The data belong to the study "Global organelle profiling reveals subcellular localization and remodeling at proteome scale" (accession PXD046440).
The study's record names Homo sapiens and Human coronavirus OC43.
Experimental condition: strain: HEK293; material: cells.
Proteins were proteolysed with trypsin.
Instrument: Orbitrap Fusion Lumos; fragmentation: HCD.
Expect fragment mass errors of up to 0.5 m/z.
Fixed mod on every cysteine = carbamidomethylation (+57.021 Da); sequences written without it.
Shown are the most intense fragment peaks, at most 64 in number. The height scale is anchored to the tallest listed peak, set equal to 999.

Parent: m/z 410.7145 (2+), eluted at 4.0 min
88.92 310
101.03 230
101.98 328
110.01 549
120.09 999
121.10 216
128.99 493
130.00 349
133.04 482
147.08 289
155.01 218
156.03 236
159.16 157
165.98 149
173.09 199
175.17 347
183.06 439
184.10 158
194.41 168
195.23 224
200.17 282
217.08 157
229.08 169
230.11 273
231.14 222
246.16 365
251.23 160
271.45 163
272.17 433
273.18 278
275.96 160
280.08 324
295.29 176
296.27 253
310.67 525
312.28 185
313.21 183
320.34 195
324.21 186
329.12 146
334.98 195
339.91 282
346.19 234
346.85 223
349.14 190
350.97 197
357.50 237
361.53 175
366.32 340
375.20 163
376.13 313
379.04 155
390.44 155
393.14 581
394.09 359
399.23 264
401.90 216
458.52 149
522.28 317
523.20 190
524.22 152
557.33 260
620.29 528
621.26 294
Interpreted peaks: 128.99: y1-H2O; 147.08: y1; 183.06: b2-NH3; 200.17: b2; 246.16: y2; 375.20: y3; 401.90: precursor-H2O++; 522.28: y4
Peptide candidates: {"AQVM(+15.99)EVK": 0.85, "another sequence or form": 0.15}
Calculated monoisotopic mass: 819.4160 Da
Precursor error: -1.9 ppm
Share of listed intensity explained: 15%
Backbone bonds with an ion: 5 of 6
Precursor neutral mass: 819.414 Da
Order not fixed by the main ion series: A1-Q2